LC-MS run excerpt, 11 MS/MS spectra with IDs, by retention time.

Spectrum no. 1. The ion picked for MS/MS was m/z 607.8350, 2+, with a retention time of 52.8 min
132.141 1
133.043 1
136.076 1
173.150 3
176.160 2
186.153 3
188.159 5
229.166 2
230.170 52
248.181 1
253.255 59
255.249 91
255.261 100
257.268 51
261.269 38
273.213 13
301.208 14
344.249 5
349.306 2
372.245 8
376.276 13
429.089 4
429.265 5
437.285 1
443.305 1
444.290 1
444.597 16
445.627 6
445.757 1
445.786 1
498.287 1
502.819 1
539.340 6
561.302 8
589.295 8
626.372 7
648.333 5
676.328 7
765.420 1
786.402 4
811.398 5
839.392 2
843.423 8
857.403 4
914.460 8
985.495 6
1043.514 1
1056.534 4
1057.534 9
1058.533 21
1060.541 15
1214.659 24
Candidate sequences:
#1 (+229.16)-AAGC(+57.02)SYK(+229.16) (0.99)
Elemental formula: C47[13C]8H89N11[15N]2O15S; Residues whose order the peaks leave open: none
Fragment ions: 230.170 [tag ion]; 1214.659 [precursor+]; 301.208 [b1+]; 376.276 [y1+]; 273.213 [a1+]; 914.460 [y6+]; 372.245 [b2+]; 561.302 [a4+]; 589.295 [b4+]; 843.423 [y5+]; 626.372 [y3+]; 676.328 [b5+]; 539.340 [y2+]; 429.265 [b3+]; 811.398 [a6+]; 648.333 [a5+]; 344.249 [a2+]; 786.402 [y4+]; 839.392 [b6+]; 136.076 [immonium Y]; 133.043 [immonium C(cam)]

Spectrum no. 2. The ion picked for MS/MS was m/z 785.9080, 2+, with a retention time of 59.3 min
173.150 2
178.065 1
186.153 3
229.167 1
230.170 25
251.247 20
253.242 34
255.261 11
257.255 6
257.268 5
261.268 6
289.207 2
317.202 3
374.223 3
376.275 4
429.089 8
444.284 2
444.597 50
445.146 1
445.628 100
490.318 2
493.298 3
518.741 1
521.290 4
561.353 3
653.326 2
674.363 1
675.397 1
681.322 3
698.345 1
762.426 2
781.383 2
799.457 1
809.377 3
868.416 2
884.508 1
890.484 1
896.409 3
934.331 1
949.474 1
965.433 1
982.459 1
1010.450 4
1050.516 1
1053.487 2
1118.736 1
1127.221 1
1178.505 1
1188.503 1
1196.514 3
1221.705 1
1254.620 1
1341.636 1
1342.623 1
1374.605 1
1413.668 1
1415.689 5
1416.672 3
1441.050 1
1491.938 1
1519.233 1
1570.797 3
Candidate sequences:
#1 (+229.16)-SGFC(+57.02)QSNANK(+229.16) (0.90)
Elemental formula: C60[13C]8H109N17[15N]2O21S; Protein: Protein AMBP (A0A3Q2E1V6); Location: 322-331; Residues whose order the peaks leave open: none
Fragment ions: 230.170 [tag ion]; 521.290 [b3+]; 1010.450 [b7+]; 376.275 [y1+]; 681.322 [b4+]; 374.223 [b2+]; 809.377 [b5+]; 1570.797 [precursor+]; 493.298 [a3+]; 561.353 [y3+]; 317.202 [b1+]; 896.409 [b6+]; 653.326 [a4+]; 490.318 [y2+]; 289.207 [a1+]; 868.416 [a6+]; 762.426 [y5+]; 781.383 [a5+]; 675.397 [y4+]; 1178.505 [b9-NH3+]; 982.459 [a7+]; 1254.620 [y9+]; 1050.516 [y7+]; 890.484 [y6+]

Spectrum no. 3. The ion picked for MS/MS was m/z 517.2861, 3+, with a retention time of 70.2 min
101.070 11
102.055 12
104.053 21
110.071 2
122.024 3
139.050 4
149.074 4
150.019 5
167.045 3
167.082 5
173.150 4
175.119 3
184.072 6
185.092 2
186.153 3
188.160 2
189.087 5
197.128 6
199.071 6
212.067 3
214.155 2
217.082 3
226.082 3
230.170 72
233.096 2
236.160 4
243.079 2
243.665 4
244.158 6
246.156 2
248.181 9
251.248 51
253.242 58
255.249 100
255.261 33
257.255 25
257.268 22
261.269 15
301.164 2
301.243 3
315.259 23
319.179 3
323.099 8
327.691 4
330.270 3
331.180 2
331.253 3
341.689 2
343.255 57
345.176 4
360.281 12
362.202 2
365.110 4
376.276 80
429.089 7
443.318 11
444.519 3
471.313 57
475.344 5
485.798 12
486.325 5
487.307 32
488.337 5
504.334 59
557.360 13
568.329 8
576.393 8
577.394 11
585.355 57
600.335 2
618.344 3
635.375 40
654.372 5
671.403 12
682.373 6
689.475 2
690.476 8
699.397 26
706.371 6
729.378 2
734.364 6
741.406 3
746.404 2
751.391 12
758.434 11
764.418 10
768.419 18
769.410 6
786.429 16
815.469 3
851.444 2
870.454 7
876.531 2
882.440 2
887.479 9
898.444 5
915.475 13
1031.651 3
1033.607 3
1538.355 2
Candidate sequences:
#1 (+229.16)-LQNNSEMQK(+229.16) (0.99)
Elemental formula: C59[13C]8H114N16[15N]2O21S; Protein: glutathione transferase (A0A3Q2FE54); Location: 223-231; Residues whose order the peaks leave open: none
Fragment ions: 376.276 [y1+]; 230.170 [tag ion]; 504.334 [y2+]; 471.313 [b2+]; 585.355 [b3+]; 343.255 [b1+]; 635.375 [y3+]; 487.307 [y2-NH3+]; 699.397 [b4+]; 315.259 [a1+]; 104.053 [immonium M]; 768.419 [b5-H2O+]; 786.429 [b5+]; 915.475 [b6+]; 557.360 [a3+]; 102.055 [immonium E]; 671.403 [a4+]; 758.434 [a5+]; 443.318 [a2+]; 101.070 [immonium Q]; 764.418 [y4+]; 887.479 [a6+]; 568.329 [b3-NH3+]; 769.410 [b5-NH3+]; 244.158 [y2-NH3++]; 682.373 [b4-NH3+]; 199.071 [internal SE-H2O]; 486.325 [y2-H2O+]; 189.087 [internal SE-CO]; 898.444 [b6-NH3+]; 217.082 [internal SE]; 618.344 [y3-NH3+]; 851.444 [y5+]; 746.404 [y4-H2O+]

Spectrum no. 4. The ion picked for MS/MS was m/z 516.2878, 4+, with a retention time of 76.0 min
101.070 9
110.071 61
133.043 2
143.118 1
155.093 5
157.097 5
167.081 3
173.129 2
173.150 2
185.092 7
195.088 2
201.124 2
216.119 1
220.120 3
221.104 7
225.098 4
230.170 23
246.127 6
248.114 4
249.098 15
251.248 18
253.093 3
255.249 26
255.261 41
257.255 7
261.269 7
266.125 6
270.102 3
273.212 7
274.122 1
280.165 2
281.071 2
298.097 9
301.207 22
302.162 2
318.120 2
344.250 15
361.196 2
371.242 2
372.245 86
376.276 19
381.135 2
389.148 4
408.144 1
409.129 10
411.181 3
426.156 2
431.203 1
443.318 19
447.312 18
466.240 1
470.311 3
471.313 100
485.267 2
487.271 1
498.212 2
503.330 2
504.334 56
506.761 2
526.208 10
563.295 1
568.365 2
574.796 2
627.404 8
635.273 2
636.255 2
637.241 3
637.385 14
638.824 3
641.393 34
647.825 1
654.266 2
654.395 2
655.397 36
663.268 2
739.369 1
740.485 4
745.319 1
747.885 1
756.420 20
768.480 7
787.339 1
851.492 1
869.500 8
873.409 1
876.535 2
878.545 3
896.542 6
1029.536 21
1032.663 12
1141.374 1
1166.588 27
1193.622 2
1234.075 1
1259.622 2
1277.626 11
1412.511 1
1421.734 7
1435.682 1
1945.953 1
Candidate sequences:
#1 (+229.16)-AAVPSIQHC(+57.02)LDHGAK(+229.16) (0.99)
Elemental formula: C84[13C]8H150N24[15N]2O25S; Residues whose order the peaks leave open: none
Fragment ions: 471.313 [b3+]; 372.245 [b2+]; 110.071 [immonium H]; 504.334 [y3+]; 655.397 [b5+]; 641.393 [y4+]; 1166.588 [y8+]; 230.170 [tag ion]; 301.207 [b1+]; 1029.536 [y7+]; 756.420 [y5+]; 443.318 [a3+]; 376.276 [y1+]; 447.312 [y2+]; 344.250 [a2+]; 637.385 [b5-H2O+]; 1277.626 [y9-NH3+]; 526.208 [internal HC(+57.02)LD]; 298.097 [internal HC(+57.02)]; 101.070 [immonium Q]; 869.500 [y6+]; 627.404 [a5+]; 1421.734 [b11+]; 273.212 [a1+]; 768.480 [b6+]; 185.092 [internal PS]; 246.127 [internal C(+57.02)L-CO]; 266.125 [internal QH]; 896.542 [b7+]; 157.097 [internal PS-CO]; 740.485 [a6+]; 389.148 [internal C(+57.02)LD]; 225.098 [internal DH-CO]; 167.081 [internal PS-H2O]; 270.102 [internal HC(+57.02)-CO]; 638.824 [y9-H2O++]; 253.093 [internal DH]; 411.181 [internal HC(+57.02)L]; 133.043 [immonium C(cam)]; 173.129 [internal SI-CO]; 195.088 [internal HG]; 426.156 [internal QHC(+57.02)]; 574.796 [y8-H2O++]; 568.365 [b4+]; 1193.622 [b9+]; 201.124 [internal SI]; 506.761 [y7-NH3++]; 466.240 [internal SIQH]; 274.122 [internal C(+57.02)L]; 851.492 [y6-H2O+]; 563.295 [internal PSIQH]; 739.369 [y11-NH3++]; 747.885 [y11++]; 647.825 [y9++]

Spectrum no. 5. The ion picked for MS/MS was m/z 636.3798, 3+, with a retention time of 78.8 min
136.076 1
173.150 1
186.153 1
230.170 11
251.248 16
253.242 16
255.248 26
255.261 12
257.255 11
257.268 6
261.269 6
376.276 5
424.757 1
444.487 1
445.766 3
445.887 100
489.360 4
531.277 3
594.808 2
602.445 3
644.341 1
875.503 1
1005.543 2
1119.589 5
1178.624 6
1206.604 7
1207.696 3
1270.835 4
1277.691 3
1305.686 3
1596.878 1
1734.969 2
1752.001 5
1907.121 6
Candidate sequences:
#1 (+229.16)-C(+57.02)K(+229.16)EENSVILK(+229.16) (0.90)
Elemental formula: C75[13C]12H150N17[15N]3O24S; Protein: Thimet oligopeptidase (A0A3Q2CY70); Location: 244-253; Residues whose order the peaks leave open: C1-E4, S6-V7
Fragment ions: 230.170 [tag ion]; 1907.121 [precursor+]; 1119.589 [b5+]; 376.276 [y1+]; 489.360 [y2+]; 1305.686 [b7+]; 1277.691 [a7+]; 602.445 [y3+]; 1005.543 [b4+]; 594.808 [b6-H2O++]; 644.341 [b7-H2O++]

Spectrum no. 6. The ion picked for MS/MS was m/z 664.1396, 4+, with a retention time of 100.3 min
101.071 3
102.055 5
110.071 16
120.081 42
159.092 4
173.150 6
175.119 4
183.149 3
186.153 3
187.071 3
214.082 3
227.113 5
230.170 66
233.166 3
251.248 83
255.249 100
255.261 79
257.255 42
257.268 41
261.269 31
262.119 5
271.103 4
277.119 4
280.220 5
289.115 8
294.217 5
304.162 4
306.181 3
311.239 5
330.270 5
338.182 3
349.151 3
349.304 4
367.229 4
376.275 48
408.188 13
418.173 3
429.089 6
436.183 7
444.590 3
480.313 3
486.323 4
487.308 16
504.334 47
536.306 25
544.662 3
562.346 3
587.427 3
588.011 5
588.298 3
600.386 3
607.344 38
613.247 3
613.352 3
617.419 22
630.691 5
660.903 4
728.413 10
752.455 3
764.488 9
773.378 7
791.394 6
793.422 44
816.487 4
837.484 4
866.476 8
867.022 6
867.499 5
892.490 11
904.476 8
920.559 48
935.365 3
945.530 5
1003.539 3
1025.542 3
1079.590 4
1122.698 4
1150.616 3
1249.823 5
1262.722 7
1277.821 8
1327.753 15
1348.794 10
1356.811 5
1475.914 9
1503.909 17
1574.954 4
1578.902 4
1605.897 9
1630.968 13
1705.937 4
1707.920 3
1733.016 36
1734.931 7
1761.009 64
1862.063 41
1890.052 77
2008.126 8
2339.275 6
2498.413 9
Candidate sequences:
#1 (+229.16)-K(+229.16)FADK(+229.16)PEAGEEFIQK(+229.16) (0.99)
Elemental formula: C111[13C]16H201N23[15N]4O33; Protein: Hydroxyacyl-coenzyme A dehydrogenase, mitochondrial (A0A3Q2DM26); Location: 76-90; Residues whose order the peaks leave open: F2-D4, P6-E7
Fragment ions: 1890.052 [b11+]; 230.170 [tag ion]; 1761.009 [b10+]; 920.559 [b4+]; 376.275 [y1+]; 504.334 [y2+]; 120.081 [immonium F]; 1862.063 [a11+]; 1733.016 [a10+]; 617.419 [y3+]; 1503.909 [b7+]; 487.308 [y2-NH3+]; 1475.914 [a7+]; 764.488 [y4+]; 1277.821 [b5+]; 867.499 [y11++]; 102.055 [immonium E]; 630.691 [b11+++]; 945.530 [b11++]; 1249.823 [a5+]; 294.217 [b1++]; 1574.954 [b8+]; 486.323 [y2-H2O+]; 816.487 [b9++]; 1079.590 [y7+]; 587.427 [b1+]; 600.386 [y3-NH3+]; 1150.616 [y8+]; 544.662 [b9+++]; 752.455 [b7++]; 101.071 [immonium Q]; 1025.542 [y14-NH3++]; 613.247 [internal PEAGEE]

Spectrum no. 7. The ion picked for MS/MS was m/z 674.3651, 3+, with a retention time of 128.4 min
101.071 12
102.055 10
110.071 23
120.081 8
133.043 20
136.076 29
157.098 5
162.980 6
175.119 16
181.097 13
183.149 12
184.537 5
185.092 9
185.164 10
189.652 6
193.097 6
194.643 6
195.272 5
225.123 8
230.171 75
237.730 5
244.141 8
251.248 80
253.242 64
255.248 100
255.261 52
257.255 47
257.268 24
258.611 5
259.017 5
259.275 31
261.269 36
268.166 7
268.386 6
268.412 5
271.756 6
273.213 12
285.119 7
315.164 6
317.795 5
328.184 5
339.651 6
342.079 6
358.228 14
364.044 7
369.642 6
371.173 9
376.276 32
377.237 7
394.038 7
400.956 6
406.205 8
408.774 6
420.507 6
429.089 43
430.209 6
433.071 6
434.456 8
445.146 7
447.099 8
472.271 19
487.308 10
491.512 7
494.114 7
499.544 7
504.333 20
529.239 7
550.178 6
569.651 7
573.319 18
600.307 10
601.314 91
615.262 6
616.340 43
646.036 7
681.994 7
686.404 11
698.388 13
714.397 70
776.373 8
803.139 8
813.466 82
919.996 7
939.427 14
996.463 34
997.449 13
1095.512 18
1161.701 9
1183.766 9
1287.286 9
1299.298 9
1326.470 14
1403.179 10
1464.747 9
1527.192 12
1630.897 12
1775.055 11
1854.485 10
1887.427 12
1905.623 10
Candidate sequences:
#1 (+229.16)-QNEIVIVGYC(+57.02)PLGSSR (0.99)
Elemental formula: C85[13C]4H146N23[15N]O27S; Protein: Aldo-keto reductase family 1 member D1 (A0A3Q2CE82); Location: 217-232; Residues whose order the peaks leave open: I6-V7, P11-L12, G13-S15
Fragment ions: 601.314 [b3+]; 813.466 [b5+]; 230.171 [tag ion]; 714.397 [b4+]; 616.340 [y6+]; 996.463 [y9+]; 136.076 [immonium Y]; 133.043 [immonium C(cam)]; 472.271 [b2+]; 573.319 [a3+]; 175.119 [y1+]; 939.427 [y8+]; 358.228 [b1+]; 101.071 [immonium Q]; 686.404 [a4+]; 102.055 [immonium E]; 371.173 [internal C(+57.02)PL]; 244.141 [y2-H2O+]; 776.373 [y7+]; 406.205 [y4+]; 268.166 [internal PLG]

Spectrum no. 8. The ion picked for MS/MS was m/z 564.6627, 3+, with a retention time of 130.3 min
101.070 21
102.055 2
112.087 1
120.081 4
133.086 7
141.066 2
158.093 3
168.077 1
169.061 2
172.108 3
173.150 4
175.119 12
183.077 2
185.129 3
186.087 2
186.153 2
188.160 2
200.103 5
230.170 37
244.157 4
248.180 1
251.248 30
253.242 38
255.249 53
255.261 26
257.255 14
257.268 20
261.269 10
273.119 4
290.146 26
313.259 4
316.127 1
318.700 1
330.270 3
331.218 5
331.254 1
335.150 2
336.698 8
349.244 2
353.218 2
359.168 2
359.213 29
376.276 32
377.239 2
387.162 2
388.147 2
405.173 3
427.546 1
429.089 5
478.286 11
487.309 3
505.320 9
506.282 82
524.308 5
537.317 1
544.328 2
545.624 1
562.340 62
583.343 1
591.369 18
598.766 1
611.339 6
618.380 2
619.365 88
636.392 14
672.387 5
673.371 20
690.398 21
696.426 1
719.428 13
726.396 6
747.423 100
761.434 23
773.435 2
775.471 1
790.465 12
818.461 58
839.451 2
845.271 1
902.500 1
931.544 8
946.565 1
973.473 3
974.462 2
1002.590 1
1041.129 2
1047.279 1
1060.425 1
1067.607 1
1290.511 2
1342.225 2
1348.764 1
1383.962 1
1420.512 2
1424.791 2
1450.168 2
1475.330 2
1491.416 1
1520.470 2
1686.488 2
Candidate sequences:
#1 (+229.16)-EFIQALAQGEK(+229.16) (0.99)
Elemental formula: C71[13C]8H128N16[15N]2O22; Protein: Serine hydroxymethyltransferase (A0A3Q2EBC7); Location: 445-455; Residues whose order the peaks leave open: none
Fragment ions: 747.423 [b4+]; 619.365 [b3+]; 506.282 [b2+]; 562.340 [y3+]; 818.461 [b5+]; 230.170 [tag ion]; 376.276 [y1+]; 359.213 [b1+]; 761.434 [y5+]; 690.398 [y4+]; 101.070 [immonium Q]; 673.371 [y4-NH3+]; 591.369 [a3+]; 719.428 [a4+]; 790.465 [a5+]; 478.286 [a2+]; 505.320 [y2+]; 931.544 [b6+]; 336.698 [y4-H2O++]; 331.218 [a1+]; 672.387 [y4-H2O+]; 200.103 [internal QA]; 120.081 [immonium F]; 244.157 [y2-H2O++]; 185.129 [internal AL]; 487.309 [y2-H2O+]; 158.093 [internal QG-CO]; 172.108 [internal QA-CO]; 102.055 [immonium E]; 544.328 [y3-H2O+]; 186.087 [internal QG]; 1002.590 [b7+]; 537.317 [y8++]

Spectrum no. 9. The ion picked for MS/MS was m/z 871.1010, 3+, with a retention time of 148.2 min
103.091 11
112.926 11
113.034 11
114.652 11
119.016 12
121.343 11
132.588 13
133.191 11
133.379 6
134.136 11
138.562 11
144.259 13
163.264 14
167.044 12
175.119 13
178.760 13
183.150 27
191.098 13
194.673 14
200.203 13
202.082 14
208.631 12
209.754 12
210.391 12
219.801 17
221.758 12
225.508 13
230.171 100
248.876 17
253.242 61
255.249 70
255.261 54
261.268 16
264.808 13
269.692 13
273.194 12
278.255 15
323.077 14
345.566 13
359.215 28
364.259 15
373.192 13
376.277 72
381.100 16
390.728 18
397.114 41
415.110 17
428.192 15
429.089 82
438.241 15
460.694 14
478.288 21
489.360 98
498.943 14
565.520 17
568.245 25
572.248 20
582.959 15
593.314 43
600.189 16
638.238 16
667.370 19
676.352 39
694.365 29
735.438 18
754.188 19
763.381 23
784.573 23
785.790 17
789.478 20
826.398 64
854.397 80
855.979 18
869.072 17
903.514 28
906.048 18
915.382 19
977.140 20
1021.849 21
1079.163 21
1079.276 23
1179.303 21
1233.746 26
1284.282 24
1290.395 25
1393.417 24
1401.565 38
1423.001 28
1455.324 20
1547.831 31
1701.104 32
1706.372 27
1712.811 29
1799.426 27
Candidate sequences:
#1 (+229.16)-EFSTC(+57.02)PLNSNDDVNNWLK(+229.16) (0.90)
Elemental formula: C108[13C]8H177N27[15N]2O37S; Protein: Chromosome 11 open reading frame 54 (A0A3Q2CDL4); Location: 271-288; Residues whose order the peaks leave open: F2-S3, P6-V13, N15-W16
Fragment ions: 230.171 [tag ion]; 489.360 [y2+]; 854.397 [b5+]; 376.277 [y1+]; 826.398 [a5+]; 593.314 [b3+]; 676.352 [b4-H2O+]; 694.365 [b4+]; 903.514 [y5+]; 359.215 [b1+]; 478.288 [a2+]; 789.478 [y4+]

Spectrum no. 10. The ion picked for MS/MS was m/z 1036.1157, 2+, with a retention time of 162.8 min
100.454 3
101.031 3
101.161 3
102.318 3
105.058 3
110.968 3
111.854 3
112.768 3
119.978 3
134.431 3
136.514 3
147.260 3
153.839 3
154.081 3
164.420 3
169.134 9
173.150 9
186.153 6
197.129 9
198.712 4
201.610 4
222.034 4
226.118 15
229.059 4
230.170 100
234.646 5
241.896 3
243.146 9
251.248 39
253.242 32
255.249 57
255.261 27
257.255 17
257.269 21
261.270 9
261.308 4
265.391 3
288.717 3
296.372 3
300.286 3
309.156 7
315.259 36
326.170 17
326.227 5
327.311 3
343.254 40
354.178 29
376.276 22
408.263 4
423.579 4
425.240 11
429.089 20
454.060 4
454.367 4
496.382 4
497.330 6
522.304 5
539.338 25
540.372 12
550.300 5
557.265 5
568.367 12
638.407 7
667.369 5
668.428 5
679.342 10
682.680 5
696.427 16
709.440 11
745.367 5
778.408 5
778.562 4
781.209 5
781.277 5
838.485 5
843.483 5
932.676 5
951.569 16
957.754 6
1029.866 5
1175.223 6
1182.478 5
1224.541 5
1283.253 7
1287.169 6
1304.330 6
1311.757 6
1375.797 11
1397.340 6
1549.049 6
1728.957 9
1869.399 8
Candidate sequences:
#1 (+229.16)-LPGAQPVEVLEAVYK(+229.16) (0.99)
Elemental formula: C91[13C]8H161N19[15N]2O26; Residues whose order the peaks leave open: P2-G3, P6-V9
Fragment ions: 230.170 [tag ion]; 343.254 [b1+]; 315.259 [a1+]; 354.178 [internal PGAQ]; 539.338 [y2+]; 376.276 [y1+]; 326.170 [internal PVE]; 951.569 [y6+]; 696.427 [b5+]; 226.118 [internal PGA]; 568.367 [b4+]; 540.372 [a4+]; 709.440 [y4+]; 425.240 [internal PVEV]; 1375.797 [y10+]; 1728.957 [y14+]; 638.407 [y3+]; 497.330 [b3+]; 668.428 [a5+]; 550.300 [internal PGAQPV]; 522.304 [y2-NH3+]; 667.369 [internal PVEVLE]; 838.485 [y5+]

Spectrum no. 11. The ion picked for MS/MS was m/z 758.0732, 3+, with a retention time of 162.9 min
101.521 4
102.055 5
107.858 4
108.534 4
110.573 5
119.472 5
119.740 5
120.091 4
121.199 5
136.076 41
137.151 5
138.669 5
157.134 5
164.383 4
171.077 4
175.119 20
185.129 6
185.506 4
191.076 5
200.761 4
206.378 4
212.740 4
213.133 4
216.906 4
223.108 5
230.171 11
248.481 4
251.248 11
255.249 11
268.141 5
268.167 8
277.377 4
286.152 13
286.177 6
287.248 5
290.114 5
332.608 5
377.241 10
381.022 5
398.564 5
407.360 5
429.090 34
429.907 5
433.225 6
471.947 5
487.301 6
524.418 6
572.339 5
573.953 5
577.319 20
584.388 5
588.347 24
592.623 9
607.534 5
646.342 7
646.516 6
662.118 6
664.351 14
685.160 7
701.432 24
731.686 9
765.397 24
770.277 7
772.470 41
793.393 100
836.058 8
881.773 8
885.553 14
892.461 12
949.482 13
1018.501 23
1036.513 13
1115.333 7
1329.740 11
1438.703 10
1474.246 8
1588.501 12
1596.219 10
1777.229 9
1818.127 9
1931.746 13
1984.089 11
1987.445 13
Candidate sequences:
#1 (+229.16)-FAESEVGSYSTIALTALQR (0.99)
Elemental formula: C98[13C]4H163N24[15N]O33; Protein: Microsomal triglyceride transfer protein (A0A3Q2CVG4); Location: 495-513; Residues whose order the peaks leave open: A2-E3, Y9-T11, A16-Q18
Fragment ions: 793.393 [b5+]; 136.076 [immonium Y]; 772.470 [y7+]; 765.397 [a5+]; 701.432 [y6+]; 588.347 [y5+]; 1018.501 [b8-H2O+]; 577.319 [b3+]; 175.119 [y1+]; 664.351 [b4+]; 885.553 [y8+]; 1036.513 [b8+]; 949.482 [b7+]; 286.152 [y2-NH3+]; 892.461 [b6+]; 230.171 [tag ion]; 377.241 [b1+]; 268.167 [internal TIA-H2O]; 646.342 [b4-H2O+]; 487.301 [y4+]; 286.177 [internal TIA]; 185.129 [internal IA]; 157.134 [internal IA-CO]; 102.055 [immonium E]

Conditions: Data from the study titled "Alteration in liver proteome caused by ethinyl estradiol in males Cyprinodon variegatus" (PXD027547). Species of origin: Cyprinodon variegatus. Recorded for this sample: run type: fraction series; material: liver; sex: male; TMT mix: 5 ethinyl estradiol 100 ng/L pools and 5 solvent control (DMSO) pools; time: 7 days exposure. For digestion, trypsin was used. Note that the instrument was LTQ Orbitrap Elite.